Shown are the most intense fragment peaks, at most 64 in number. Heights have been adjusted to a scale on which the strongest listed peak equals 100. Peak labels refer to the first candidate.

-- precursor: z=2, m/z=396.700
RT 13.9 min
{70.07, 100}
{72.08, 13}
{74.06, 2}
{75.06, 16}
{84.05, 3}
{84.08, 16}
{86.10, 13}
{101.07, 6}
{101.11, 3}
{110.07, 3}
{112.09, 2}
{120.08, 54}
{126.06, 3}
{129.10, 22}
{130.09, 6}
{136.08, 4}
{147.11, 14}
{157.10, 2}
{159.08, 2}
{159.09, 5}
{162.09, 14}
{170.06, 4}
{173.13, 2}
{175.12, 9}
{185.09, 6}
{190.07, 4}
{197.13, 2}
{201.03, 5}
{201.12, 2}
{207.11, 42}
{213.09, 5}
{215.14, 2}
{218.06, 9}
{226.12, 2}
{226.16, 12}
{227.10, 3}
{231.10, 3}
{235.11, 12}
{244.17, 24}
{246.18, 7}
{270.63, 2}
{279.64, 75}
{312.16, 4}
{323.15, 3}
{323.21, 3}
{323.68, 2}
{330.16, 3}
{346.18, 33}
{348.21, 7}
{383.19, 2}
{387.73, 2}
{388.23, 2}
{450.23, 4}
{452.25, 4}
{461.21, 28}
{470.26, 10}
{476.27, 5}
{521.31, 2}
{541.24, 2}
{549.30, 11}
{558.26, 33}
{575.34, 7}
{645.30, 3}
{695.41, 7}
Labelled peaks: immonium V = 72.08, immonium T = 74.06, immonium E-H2O = 84.05, immonium K-NH3 = 84.08, immonium K = 101.11, y1-H2O = 129.10, y1-NH3 = 130.09, y1 = 147.11, a2 = 190.07, b2 = 218.06, y2 = 246.18, y4 = 476.27, y5 = 575.34
Candidate: GC[+57.0215]VTEVK
Estimated confidence: 0.90
Competing matches: n/a
Chemical formula: C32H57N9O12S
Calculated monoisotopic mass: 791.3847 Da
Bond coverage: 4 of 6
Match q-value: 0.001
Measured neutral mass: 791.385 Da
Apparently also in the isolation window: FSPDGNR (2+), giving y1 = 175.12, b2 = 235.11, y3 = 346.18, y4 = 461.21, y5 = 558.26, y6 = 645.30

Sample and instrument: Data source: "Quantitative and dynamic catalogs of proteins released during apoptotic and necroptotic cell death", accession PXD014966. Sample from Homo sapiens. Recorded for this sample: time: 1 h; method: label-free. For digestion, trypsin was used. Fragmentation = HCD.